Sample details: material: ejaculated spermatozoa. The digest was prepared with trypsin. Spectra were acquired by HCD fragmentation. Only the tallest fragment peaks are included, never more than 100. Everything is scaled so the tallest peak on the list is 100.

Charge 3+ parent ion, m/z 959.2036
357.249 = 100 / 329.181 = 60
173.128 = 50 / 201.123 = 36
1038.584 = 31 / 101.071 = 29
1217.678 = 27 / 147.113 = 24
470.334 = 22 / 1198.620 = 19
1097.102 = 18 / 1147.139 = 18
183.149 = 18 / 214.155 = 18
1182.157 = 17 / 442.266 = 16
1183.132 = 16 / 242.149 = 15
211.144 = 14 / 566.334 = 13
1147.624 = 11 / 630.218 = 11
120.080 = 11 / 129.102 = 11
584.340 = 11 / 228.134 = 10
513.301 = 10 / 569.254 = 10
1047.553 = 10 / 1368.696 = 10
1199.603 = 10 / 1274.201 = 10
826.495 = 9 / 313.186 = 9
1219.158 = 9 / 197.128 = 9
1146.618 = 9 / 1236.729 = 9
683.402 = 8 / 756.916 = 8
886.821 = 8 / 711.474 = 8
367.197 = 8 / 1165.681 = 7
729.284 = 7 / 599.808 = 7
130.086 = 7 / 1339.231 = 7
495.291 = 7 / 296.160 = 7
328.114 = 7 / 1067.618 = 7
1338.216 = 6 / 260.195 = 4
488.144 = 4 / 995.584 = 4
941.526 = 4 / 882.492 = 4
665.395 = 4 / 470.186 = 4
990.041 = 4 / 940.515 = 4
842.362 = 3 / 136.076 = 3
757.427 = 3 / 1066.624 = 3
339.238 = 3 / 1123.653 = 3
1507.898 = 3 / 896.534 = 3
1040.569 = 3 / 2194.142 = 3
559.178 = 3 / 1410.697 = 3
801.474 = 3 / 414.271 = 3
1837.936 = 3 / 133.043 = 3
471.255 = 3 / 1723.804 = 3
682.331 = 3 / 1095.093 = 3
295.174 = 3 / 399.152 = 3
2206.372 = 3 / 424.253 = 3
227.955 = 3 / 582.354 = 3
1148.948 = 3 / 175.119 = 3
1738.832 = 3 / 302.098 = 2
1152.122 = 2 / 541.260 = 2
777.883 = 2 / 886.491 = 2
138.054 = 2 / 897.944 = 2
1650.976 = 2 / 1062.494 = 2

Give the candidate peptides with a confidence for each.
1. TVQIAAVVDVIRELGIC(+57.02)PDDAAVIPIK 99%

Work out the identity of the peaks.
101.071 (Q immonium), 129.102 (y1-H2O), 130.086 (y1-NH3), 133.043 (C(cam) immonium), 147.113 (y1), 173.128 (a2), 183.149 (internal-IP-CO), 201.123 (b2), 211.144 (internal-IP), 214.155 (internal-QI-CO), 228.134 (internal-VQ), 242.149 (internal-QI), 260.195 (y2), 302.098 (internal-DDA), 313.186 (internal-QIA), 328.114 (internal-PDD), 329.181 (b3), 339.238 (y3-H2O), 357.249 (y3), 399.152 (internal-PDDA), 414.271 (a4), 424.253 (b4-H2O), 442.266 (b4), 470.186 (internal-PDDAA), 470.334 (y4), 488.144 (internal-C(+57.02)PDD), 495.291 (b5-H2O), 513.301 (b5), 566.334 (b6-H2O), 569.254 (internal-PDDAAV), 584.340 (b6), 599.808 (y11^2), 665.395 (b7-H2O), 683.402 (b7), 711.474 (y7), 826.495 (y8), 940.515 (y17^2), 941.526 (y9), 990.041 (y18^2), 1038.584 (y10), 1047.553 (y19^2), 1097.102 (y20^2), 1146.618 (y21^2), 1182.157 (y22^2), 1198.620 (y11), 1217.678 (y23^2), 1274.201 (y24^2), 1368.696 (y13), 1507.898 (b14)

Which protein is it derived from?
Prolactin-inducible protein (PIP, P12273), residues 107 to 133.

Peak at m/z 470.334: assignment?
m/z 470.334 is due to y4, that is, the last 4 residues (IPIK), charge 1+.

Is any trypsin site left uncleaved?
1, namely after R12.